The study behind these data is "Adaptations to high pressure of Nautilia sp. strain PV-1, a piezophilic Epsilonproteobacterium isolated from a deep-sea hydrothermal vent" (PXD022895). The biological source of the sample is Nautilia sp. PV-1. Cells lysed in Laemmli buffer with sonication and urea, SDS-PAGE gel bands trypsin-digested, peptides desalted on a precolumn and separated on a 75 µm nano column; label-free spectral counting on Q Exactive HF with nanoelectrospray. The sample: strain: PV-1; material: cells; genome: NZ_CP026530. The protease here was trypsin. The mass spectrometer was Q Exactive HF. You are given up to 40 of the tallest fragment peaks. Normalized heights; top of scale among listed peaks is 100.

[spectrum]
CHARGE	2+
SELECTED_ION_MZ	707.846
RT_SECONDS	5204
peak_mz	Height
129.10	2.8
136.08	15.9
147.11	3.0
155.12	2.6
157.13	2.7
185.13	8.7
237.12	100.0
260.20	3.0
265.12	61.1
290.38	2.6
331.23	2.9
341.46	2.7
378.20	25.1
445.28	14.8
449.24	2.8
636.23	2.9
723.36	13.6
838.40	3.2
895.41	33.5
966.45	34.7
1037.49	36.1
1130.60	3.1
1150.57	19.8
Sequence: TYLAAGDYDNALK (0.99)
PTMs: none; Bonds covered: 10 of 12; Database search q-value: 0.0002; Source protein: TPR domain protein (NAMH_0706, B9L909); Measured neutral mass: 1413.677 Da
Ions assigned: 147.11 = y1 | 260.20 = y2 | 331.23 = y3 | 445.28 = y4 | 723.36 = y6 | 838.40 = y7 | 895.41 = y8 | 966.45 = y9 | 1037.49 = y10 | 1150.57 = y11 | 265.12 = b2 | 378.20 = b3 | 449.24 = b4 | 129.10 = y1-H2O | 237.12 = a2 | 157.13 = LA-CO internal | 185.13 = LA internal | 136.08 = Y immonium